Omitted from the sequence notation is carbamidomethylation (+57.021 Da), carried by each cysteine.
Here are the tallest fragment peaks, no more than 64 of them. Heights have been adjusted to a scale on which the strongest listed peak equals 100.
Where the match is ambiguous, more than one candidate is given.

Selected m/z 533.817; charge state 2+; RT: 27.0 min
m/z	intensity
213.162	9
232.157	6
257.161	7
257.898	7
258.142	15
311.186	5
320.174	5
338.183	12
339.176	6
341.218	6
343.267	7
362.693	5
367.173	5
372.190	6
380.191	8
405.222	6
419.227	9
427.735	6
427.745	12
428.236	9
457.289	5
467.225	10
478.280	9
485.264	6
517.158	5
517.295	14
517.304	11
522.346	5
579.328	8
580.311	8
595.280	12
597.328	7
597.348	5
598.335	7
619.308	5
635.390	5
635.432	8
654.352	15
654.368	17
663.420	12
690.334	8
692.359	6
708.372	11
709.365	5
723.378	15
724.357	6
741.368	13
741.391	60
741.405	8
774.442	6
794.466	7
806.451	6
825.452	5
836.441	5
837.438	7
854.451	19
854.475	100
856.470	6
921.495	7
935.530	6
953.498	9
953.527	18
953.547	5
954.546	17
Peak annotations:
- b2, 213.162
- y2-H2O, 257.161
- y2-NH3, 258.142
- internal-LSH-H2O, 320.174
- internal-LSH, 338.183
- internal-HIE, 380.191
- y7-NH3^2, 419.227
- y7^2, 427.735
- internal-SHIE, 467.225
- y4, 517.295
- y5, 654.352
- b6, 663.420
- y6-H2O, 723.378
- y6-NH3, 724.357
- y6, 741.391
- b7-H2O, 774.442
- y7-NH3, 837.438
- y7, 854.475
- y8-H2O, 935.530
- y8, 953.547
Top candidate: LVLSHIEQK (0.99)
PTMs: none; Elemental formula: C48H83N13O14; Bonds covered: 6 of 8; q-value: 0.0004; From protein: formate--tetrahydrofolate ligase (NEF87_001147, A0ABY6HPN8); Position in protein: 422-430; Observed mass: 1065.619 Da; Residues the ladder does not order: E7-K9

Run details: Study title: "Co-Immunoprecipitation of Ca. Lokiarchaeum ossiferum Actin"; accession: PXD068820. This one is from Candidatus Lokiarchaeum ossiferum. The sample: material: formaldehyde-crosslinked cell lysate; treatment: IgG beads (control); extract: immunoprecipitation, on-bead digest. The digest was prepared with trypsin. Recorded on timsTOF HT.